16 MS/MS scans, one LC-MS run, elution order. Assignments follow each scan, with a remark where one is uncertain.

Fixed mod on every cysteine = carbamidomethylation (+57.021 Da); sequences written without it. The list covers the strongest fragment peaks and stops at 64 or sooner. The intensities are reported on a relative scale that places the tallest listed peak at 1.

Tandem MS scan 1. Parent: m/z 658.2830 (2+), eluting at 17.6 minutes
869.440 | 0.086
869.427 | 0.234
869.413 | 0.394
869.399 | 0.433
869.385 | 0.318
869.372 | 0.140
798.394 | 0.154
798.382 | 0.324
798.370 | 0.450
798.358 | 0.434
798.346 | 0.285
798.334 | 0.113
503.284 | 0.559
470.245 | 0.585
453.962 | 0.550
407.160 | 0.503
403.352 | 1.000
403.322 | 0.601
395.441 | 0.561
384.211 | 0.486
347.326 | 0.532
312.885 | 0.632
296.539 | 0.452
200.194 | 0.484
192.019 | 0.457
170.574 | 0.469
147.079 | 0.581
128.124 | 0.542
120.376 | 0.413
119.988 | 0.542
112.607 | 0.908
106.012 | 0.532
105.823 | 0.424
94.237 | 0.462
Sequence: CASQAGMSHGGPR
Est. probability: 60%
Close rivals: none
Measured neutral mass: 1314.551 Da
What each peak is:
  798.370 y8+
  869.399 y9+

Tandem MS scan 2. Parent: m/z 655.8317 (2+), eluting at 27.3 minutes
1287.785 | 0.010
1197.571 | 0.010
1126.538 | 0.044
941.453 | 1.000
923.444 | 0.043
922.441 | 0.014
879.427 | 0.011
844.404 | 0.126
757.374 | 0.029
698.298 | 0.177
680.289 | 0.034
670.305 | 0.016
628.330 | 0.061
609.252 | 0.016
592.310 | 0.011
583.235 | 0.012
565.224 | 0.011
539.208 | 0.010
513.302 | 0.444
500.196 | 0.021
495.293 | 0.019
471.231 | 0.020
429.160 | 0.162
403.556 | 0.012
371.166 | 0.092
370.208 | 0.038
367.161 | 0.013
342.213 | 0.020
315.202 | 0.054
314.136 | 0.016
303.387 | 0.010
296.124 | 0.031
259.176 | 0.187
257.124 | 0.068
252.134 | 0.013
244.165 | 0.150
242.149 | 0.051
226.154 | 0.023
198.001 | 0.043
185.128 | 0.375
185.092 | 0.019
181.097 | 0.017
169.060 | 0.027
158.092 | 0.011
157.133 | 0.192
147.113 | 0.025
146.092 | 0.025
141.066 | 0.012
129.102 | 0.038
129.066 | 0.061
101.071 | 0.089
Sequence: LAGQPSEDPTAPK
Est. probability: 99%
Close rivals: none
Chemical formula: C56H91N15O21 | Error: -1.9 ppm | Share of listed intensity explained: 80% | Protein match: Sulfhydryl oxidase (A0A5K4FC78) | Taxon: Schistosoma mansoni | Measured neutral mass: 1309.649 Da | Order not shown by the fragments: P9-T10
What each peak is:
  147.113 y1+
  244.165 y2+
  315.202 y3+
  513.302 y5+
  628.330 y6+
  757.374 y7+
  844.404 y8+
  941.453 y9+
  471.231 y9++
  1126.538 y11+
  1197.571 y12+
  185.128 b2+
  242.149 b3+
  370.208 b4+
  129.102 y1-H2O+
  226.154 y2-H2O+
  495.293 y5-H2O+
  923.444 y9-H2O+
  157.133 a2+
  342.213 a4+
  129.066 int. AG
  185.092 int. PS
  257.124 int. AGQ
  296.124 int. PSE-H2O
  314.136 int. PSE
  429.160 int. PSED
  101.071 imm. Q

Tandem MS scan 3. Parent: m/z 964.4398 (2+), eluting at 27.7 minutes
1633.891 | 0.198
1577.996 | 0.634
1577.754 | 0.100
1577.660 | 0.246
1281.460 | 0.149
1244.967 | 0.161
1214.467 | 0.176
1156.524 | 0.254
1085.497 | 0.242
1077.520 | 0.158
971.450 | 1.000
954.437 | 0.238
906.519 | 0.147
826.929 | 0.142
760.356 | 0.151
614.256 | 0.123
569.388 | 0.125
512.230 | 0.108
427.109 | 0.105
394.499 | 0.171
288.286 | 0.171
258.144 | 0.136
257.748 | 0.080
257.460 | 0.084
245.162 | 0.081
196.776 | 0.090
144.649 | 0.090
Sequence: LSDNVDQANPNANNADQK
Est. probability: 60%
Close rivals: none
Measured neutral mass: 1926.865 Da
What each peak is:
  760.356 y7+
  971.450 y9+
  1085.497 y10+
  1156.524 y11+
  258.144 y2-NH3+
  954.437 y9-NH3+
  512.230 b5-NH3+

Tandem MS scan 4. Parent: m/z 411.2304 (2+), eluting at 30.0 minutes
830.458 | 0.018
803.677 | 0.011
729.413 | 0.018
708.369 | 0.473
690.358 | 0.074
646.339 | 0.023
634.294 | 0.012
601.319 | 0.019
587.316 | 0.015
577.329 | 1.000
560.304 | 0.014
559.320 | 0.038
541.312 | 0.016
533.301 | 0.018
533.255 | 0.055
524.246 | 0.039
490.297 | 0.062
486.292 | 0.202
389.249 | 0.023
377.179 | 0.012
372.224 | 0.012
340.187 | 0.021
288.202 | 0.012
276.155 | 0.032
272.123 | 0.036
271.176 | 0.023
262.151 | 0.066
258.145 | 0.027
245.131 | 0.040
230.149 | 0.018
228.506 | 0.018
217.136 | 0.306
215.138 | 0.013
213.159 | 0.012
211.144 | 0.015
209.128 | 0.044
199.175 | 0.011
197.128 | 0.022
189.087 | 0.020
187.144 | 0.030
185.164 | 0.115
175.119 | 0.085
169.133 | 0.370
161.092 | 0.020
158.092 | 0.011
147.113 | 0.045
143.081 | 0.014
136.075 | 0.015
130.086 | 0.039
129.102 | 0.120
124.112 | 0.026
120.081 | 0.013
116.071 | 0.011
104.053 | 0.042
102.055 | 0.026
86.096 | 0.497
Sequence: IMSTTLR
Est. probability: 99%
Close rivals: none
Chemical formula: C34H64N10O11S | Error: -1.7 ppm | Share of listed intensity explained: 64% | Measured neutral mass: 820.446 Da | Order not shown by the fragments: none
What each peak is:
  175.119 y1+
  288.202 y2+
  389.249 y3+
  490.297 y4+
  577.329 y5+
  708.369 y6+
  245.131 b2+
  158.092 y1-NH3+
  271.176 y2-NH3+
  372.224 y3-NH3+
  559.320 y5-H2O+
  560.304 y5-NH3+
  690.358 y6-H2O+
  217.136 a2+
  161.092 int. ST-CO
  187.144 int. TL-CO
  189.087 int. ST
  197.128 int. TL-H2O
  215.138 int. TL
  86.096 imm. L/I
  104.053 imm. M

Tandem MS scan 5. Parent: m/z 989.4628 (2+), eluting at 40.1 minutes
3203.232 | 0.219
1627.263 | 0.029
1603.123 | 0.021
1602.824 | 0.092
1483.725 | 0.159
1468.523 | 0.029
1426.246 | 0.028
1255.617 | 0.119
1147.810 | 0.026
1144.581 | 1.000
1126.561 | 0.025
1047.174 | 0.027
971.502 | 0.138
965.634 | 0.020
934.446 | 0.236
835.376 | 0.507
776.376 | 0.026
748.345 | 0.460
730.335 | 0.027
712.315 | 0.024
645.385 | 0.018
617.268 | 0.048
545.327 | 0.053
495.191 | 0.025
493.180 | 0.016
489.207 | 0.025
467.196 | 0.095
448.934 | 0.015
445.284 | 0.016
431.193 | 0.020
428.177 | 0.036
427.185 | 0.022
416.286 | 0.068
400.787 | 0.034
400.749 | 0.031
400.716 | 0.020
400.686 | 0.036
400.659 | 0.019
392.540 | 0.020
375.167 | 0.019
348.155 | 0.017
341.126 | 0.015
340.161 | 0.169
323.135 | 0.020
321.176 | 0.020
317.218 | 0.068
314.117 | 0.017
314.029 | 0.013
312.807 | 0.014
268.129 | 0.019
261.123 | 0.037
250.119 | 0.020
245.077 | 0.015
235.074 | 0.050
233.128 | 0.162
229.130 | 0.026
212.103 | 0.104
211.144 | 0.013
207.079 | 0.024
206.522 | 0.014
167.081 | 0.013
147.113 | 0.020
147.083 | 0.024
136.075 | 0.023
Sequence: M[Oxidation]SPYPNQPIVSPNTDSSK
Est. probability: 90%
Close rivals: none
Chemical formula: C84H132N22O31S | Error: -2.0 ppm | Share of listed intensity explained: 71% | Protein match: Ras-related protein Rab-25 (A0AA82N7T2) | Taxon: Schistosoma mansoni | Measured neutral mass: 1976.911 Da | Order not shown by the fragments: M1-S2, P3-Y4, P5-Q7, P8-I9, P12-D15
What each peak is:
  147.113 y1+
  321.176 y3+
  748.345 y7+
  835.376 y8+
  934.446 y9+
  1144.581 y11+
  1483.725 y14+
  235.074 b2+
  495.191 b4+
  730.335 y7-H2O+
  1126.561 y11-H2O+
  1255.617 y12-NH3+
  268.129 b3-CH4SO+
  314.117 b3-H2O+
  431.193 b4-CH4SO+
  207.079 a2+
  467.196 a4+
  211.144 int. PI
  212.103 int. PN
  233.128 int. PY-CO
  261.123 int. PY
  340.161 int. PNQ
  348.155 int. SPY
  375.167 int. YPN
  428.177 int. PNTD
  136.075 imm. Y

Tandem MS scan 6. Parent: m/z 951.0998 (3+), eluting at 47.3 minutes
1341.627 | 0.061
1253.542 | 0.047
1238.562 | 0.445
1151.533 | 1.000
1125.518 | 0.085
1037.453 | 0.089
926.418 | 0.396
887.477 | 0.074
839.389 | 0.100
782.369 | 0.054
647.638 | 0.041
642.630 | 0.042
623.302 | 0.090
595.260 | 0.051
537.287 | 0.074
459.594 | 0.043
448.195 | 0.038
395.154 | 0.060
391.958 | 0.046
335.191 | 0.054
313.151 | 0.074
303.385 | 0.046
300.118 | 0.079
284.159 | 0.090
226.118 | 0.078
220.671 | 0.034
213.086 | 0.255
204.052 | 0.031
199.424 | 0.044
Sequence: [Acetyl]-ASPDVGM[Oxidation]AYHTPSQISPQSGNMTTSTK
Est. probability: 90%
Close rivals: none
Chemical formula: C118H187N33O45S2 | Error: -0.9 ppm | Share of listed intensity explained: 76% | Measured neutral mass: 2850.278 Da | Order not shown by the fragments: A1-I15, P17-Q18, N21-M22, S25-K27
What each peak is:
  335.191 y3+
  537.287 y5+
  782.369 y7+
  839.389 y8+
  926.418 y9+
  1151.533 y11+
  1238.562 y12+
  1037.453 y10-NH3+
  395.154 b4-H2O+
  213.086 int. PD
  226.118 int. PQ
  300.118 int. SPD
  313.151 int. PSQ

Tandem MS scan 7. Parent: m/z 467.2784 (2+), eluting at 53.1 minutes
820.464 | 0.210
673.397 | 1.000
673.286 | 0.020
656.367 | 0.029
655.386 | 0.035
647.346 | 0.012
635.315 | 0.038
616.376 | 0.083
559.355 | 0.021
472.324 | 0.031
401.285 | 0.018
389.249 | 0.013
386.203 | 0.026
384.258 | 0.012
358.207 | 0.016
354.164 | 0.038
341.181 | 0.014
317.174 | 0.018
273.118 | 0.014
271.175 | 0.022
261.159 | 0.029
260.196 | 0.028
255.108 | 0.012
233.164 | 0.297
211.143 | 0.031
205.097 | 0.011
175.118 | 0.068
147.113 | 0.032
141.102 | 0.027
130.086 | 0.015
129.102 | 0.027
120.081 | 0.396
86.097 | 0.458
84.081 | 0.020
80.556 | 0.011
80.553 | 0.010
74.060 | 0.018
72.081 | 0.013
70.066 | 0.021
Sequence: LFGGSALLR
Est. probability: 99%
Close rivals: none
Chemical formula: C43H72N12O11 | Error: -2.3 ppm | Share of listed intensity explained: 86% | Protein match: Small ribosomal subunit protein uS4 (G4VTQ8) | Taxon: Schistosoma mansoni | Measured neutral mass: 932.542 Da | Order not shown by the fragments: none
What each peak is:
  175.118 y1+
  401.285 y3+
  472.324 y4+
  559.355 y5+
  616.376 y6+
  673.397 y7+
  820.464 y8+
  261.159 b2+
  271.175 y2-NH3+
  384.258 y3-NH3+
  655.386 y7-H2O+
  656.367 y7-NH3+
  233.164 a2+
  205.097 int. FG
  273.118 int. GGSA
  86.097 imm. L/I
  120.081 imm. F

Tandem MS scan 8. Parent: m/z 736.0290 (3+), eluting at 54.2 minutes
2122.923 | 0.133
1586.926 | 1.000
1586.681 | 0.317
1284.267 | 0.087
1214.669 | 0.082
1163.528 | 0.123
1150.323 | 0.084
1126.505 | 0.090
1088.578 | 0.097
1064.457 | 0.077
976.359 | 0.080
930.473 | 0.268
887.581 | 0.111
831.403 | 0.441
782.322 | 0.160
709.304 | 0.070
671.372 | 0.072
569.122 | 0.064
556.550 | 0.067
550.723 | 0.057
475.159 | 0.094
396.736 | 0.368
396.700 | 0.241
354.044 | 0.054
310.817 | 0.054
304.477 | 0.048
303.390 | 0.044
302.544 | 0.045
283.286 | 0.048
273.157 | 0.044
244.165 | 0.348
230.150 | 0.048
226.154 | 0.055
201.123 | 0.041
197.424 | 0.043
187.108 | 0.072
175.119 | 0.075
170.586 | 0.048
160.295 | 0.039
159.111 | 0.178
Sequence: VSDESGKMEISLVCENALPK
Est. probability: 90%
Close rivals: none
Chemical formula: C92H156N24O34S2 | Error: -0.2 ppm | Share of listed intensity explained: 31% | Protein match: Putative gelsolin (G4VIJ1) | Taxon: Schistosoma mansoni | Measured neutral mass: 2205.065 Da | Order not shown by the fragments: V1-S2, D3-S11, E15-L18, P19-K20
What each peak is:
  244.165 y2+
  671.372 y6+
  831.403 y7+
  930.473 y8+
  187.108 b2+
  1163.528 b11+
  226.154 y2-H2O+
  159.111 a2+
  273.157 int. SGK
  475.159 int. CENA

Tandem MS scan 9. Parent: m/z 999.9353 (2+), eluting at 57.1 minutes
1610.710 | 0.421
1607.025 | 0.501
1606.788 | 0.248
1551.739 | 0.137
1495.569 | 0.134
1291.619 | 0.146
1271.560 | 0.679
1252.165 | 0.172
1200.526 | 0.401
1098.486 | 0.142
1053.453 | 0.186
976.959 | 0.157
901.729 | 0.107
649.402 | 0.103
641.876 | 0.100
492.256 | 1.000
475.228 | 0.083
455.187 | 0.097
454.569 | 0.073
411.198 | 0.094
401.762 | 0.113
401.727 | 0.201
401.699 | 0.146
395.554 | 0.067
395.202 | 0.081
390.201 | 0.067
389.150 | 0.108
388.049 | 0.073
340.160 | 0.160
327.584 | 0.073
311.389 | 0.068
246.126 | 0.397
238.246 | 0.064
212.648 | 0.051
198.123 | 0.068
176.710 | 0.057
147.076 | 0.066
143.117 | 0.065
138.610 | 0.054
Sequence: CIDPNQAFCQCLPGYR
Est. probability: 90%
Close rivals: none
Chemical formula: C84H127N25O26S3 | Error: +0.7 ppm | Share of listed intensity explained: 53% | Measured neutral mass: 1997.856 Da | Order not shown by the fragments: C1-D3, P4-Q6, C9-L12, G14-R16
What each peak is:
  395.202 y3+
  492.256 y4+
  1053.453 y8+
  1200.526 y9+
  1271.560 y10+
  1610.710 y13+
  389.150 b3+
  475.228 y4-NH3+
  246.126 a2+
  340.160 int. PNQ
  411.198 int. PNQA
  455.187 int. DPNQ

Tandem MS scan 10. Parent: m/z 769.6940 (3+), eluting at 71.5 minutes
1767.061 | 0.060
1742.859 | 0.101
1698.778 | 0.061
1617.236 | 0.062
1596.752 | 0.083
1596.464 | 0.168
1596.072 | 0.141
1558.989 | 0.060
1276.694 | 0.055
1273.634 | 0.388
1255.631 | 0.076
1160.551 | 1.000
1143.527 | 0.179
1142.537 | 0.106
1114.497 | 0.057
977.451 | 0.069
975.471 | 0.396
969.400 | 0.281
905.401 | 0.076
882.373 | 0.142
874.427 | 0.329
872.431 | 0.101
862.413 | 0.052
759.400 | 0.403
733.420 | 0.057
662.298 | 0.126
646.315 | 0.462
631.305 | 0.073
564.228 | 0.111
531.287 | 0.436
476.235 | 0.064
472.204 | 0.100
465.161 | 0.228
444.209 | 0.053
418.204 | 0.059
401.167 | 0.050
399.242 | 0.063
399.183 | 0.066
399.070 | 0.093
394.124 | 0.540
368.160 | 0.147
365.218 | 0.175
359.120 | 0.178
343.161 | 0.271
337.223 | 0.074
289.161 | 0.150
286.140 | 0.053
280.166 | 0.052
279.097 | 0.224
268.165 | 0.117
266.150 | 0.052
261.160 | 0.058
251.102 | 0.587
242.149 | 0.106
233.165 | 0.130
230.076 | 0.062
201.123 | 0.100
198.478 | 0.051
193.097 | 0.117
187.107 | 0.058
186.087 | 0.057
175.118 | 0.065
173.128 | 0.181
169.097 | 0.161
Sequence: GYFIQPTVFADVSDEM[Oxidation]CIAK
Est. probability: 60%
Close rivals: none
Measured neutral mass: 2306.060 Da
What each peak is:
  882.373 y7+
  969.400 y8+
  1698.778 y15+
  368.160 b3+
  201.123 y2-NH3+
  905.401 y16-NH3++
  193.097 a2+
Another precursor seems to contribute: DYDAVGADDIIGQTDIDLENR (3+), giving y1+ 175.118, b2+ 279.097, y2+ 289.161, b3+ 394.124, y3+ 418.204, b4+ 465.161, y4+ 531.287, b5+ 564.228, y5+ 646.315, y6+ 759.400, y7+ 874.427, y8+ 975.471, y10+ 1160.551, y11+ 1273.634

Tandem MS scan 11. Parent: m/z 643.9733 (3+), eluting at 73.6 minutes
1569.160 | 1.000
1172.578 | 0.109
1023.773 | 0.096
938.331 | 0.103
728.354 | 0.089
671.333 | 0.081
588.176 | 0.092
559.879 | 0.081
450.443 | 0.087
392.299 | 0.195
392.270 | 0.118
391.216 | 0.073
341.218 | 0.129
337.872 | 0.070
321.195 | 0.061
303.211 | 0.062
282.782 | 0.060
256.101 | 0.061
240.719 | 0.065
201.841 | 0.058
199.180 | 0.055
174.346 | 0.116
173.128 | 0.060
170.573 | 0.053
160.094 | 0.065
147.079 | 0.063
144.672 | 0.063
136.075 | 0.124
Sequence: WPLQGWDATFGGGDTPPK
Est. probability: 60%
Close rivals: none
Measured neutral mass: 1928.898 Da
What each peak is:
  341.218 y3+
  671.333 y7+
  728.354 y8+

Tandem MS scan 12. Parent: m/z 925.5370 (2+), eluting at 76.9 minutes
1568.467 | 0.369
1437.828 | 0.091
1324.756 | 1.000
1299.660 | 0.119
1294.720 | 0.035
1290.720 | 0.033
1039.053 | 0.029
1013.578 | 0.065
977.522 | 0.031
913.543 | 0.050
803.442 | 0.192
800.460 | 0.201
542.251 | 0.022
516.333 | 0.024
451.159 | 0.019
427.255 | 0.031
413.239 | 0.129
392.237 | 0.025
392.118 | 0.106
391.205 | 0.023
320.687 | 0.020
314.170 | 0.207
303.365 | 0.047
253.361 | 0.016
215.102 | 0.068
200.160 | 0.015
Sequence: DVVVLPNSIIPGSVLATR
Est. probability: 90%
Close rivals: none
Chemical formula: C83H144N22O25 | Error: -4.2 ppm | Share of listed intensity explained: 59% | Measured neutral mass: 1849.059 Da | Order not shown by the fragments: D1-V2, P6-I9, P11-R18
What each peak is:
  800.460 y8+
  913.543 y9+
  1324.756 y13+
  1437.828 y14+
  215.102 b2+
  314.170 b3+
  413.239 b4+

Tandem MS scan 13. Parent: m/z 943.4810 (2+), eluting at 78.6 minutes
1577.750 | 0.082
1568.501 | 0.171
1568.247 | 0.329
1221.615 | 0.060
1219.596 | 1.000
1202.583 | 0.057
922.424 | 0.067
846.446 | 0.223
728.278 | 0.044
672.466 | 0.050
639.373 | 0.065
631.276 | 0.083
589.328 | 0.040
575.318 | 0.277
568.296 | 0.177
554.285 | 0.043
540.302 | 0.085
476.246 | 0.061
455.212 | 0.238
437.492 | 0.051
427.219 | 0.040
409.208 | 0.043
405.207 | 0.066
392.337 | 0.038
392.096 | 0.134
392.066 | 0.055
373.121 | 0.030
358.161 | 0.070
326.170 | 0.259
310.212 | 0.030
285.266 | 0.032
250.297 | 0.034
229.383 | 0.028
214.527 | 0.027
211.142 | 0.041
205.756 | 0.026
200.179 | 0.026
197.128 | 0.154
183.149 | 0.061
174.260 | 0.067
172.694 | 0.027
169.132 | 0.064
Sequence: VPLDELPSLMSDIASGNK
Est. probability: 90%
Close rivals: none
Chemical formula: C81H136N20O29S | Error: -1.5 ppm | Share of listed intensity explained: 53% | Measured neutral mass: 1884.947 Da | Order not shown by the fragments: V1-P2, D4-E5, P7-L9, M10-D12, S15-K18
What each peak is:
  405.207 y4+
  476.246 y5+
  589.328 y6+
  922.424 y9+
  1219.596 y12+
  197.128 b2+
  310.212 b3+
  554.285 b5+
  169.132 a2+
  326.170 int. PLD
  358.161 int. LDE
  427.219 int. ELPS
  455.212 int. PLDE
  568.296 int. PLDEL
  631.276 int. PSLMSD

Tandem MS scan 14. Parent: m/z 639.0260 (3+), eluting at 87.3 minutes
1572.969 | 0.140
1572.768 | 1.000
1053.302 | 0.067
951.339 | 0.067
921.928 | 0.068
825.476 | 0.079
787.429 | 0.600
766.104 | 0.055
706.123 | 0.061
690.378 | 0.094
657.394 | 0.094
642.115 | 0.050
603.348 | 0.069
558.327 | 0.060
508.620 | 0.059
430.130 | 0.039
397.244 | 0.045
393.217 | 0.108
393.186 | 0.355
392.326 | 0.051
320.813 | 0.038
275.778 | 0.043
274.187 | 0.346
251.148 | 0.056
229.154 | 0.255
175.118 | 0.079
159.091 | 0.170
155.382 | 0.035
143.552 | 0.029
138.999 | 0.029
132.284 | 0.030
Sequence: VPSLIFVSWVPSTLDVR
Est. probability: 90%
Close rivals: none
Chemical formula: C91H143N21O24 | Error: -2.8 ppm | Share of listed intensity explained: 36% | Protein match: Cofilin, actophorin, putative (G4LX89) | Taxon: Schistosoma mansoni | Measured neutral mass: 1914.056 Da | Order not shown by the fragments: V1-L4, I5-F6, V7-V10, T13-D15
What each peak is:
  175.118 y1+
  274.187 y2+
  603.348 y5+
  690.378 y6+
  787.429 y7+
  397.244 b4+
  657.394 b6+
  558.327 int. PSLIF
  159.091 imm. W

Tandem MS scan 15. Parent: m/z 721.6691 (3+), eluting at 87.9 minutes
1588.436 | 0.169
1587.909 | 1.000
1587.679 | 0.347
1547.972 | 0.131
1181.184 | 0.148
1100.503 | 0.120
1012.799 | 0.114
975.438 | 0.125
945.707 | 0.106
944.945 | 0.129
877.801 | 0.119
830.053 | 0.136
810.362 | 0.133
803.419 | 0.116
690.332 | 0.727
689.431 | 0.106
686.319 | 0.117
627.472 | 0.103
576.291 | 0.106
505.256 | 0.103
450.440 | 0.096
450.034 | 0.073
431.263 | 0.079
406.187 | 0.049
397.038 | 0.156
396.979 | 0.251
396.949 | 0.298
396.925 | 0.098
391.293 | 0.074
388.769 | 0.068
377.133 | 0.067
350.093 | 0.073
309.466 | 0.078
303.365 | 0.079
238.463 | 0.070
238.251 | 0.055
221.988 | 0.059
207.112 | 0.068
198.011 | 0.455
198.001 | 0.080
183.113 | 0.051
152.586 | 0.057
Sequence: SFDLGIFNMGDYINAVCAR
Est. probability: 90%
Close rivals: none
Chemical formula: C95H143N25O29S2 | Error: -3.2 ppm | Share of listed intensity explained: 18% | Protein match: Alpha-1,4 glucan phosphorylase (A0A3Q0KNL7) | Taxon: Schistosoma mansoni | Measured neutral mass: 2161.985 Da | Order not shown by the fragments: S1-Y12, C17-R19
What each peak is:
  406.187 y3+
  505.256 y4+
  576.291 y5+
  690.332 y6+
  803.419 y7+
  207.112 a2+

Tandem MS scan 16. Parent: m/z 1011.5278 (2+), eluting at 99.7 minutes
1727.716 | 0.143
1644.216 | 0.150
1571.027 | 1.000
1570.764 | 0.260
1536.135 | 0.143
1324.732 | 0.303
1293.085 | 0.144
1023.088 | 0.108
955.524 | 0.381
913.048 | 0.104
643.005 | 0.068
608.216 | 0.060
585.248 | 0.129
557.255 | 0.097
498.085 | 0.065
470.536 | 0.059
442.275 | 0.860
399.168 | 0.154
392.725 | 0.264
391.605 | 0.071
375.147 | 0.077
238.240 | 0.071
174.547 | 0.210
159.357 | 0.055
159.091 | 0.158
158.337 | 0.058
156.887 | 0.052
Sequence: [Gln->pyro-Glu]-QVMGWIQQLTGQNIPLGR
Est. probability: 90%
Close rivals: none
Chemical formula: C90H144N26O25S | Error: -5.2 ppm | Share of listed intensity explained: 41% | Protein match: Calponin (A0A3Q0KL35) | Taxon: Schistosoma mansoni | Measured neutral mass: 2021.041 Da | Order not shown by the fragments: Q1-G4, Q7-L9, T10-I14, P15-R18
What each peak is:
  442.275 y4+
  955.524 y9+
  1324.732 y12+
  399.168 b4+
  585.248 b5+
  557.255 a5+
  375.147 int. MGW
  159.091 imm. W

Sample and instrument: Sample: Schistosoma mansoni. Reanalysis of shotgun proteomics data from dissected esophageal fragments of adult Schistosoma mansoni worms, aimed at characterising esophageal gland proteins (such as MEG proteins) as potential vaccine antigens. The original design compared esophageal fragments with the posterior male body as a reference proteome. Sample details: material: esophageal fragment of adult worm; time: adult, 45 days after mouse infection. Protease used: trypsin. Analysis was carried out on Q Exactive HF.